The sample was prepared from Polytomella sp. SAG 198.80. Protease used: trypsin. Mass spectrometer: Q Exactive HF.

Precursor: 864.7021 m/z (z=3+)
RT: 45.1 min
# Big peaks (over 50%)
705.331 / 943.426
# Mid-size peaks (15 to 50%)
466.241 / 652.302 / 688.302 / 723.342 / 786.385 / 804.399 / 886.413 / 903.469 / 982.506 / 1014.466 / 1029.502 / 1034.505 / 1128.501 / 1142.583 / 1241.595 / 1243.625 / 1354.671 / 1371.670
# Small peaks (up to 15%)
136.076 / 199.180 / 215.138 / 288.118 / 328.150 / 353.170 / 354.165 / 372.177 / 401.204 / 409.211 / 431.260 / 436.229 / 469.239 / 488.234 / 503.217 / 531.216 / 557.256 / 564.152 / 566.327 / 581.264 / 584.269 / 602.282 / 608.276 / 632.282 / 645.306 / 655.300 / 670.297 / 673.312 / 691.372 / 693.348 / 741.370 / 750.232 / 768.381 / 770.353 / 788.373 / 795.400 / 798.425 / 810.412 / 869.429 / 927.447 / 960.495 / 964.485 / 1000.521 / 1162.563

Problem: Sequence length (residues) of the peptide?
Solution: 22 residues long.

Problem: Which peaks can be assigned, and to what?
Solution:
mz,ion
136.076,Imm-Y
215.138,a2
353.170,y7-H2O++
354.165,b3-H2O
372.177,b3
409.211,y3
466.241,y4
503.217,b4
564.152,int. C[+57.0215]C[+57.0215]NE
581.264,y5
584.269,b5-H2O
602.282,b5
652.302,y6
705.331,y7-H2O
723.342,y7
770.353,b6-H2O
788.373,b6
886.413,y8
943.426,y9
1014.466,y10
1128.501,y11
1241.595,y12

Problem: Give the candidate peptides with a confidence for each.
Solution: ELEMVWC[+57.0215]C[+57.0215]NELNAGYAADGYAR
Certainty: 99%
Next best: none
Looks chimeric with: TADISGQITLPETTQMVVPGDNFR/3 at m/z 864.10, with b3 288.118, b4 401.204, y3 436.229, b5 488.234, y5 608.276, b7 673.312, y7 804.399, y8 903.469, y9 1034.505, y10 1162.563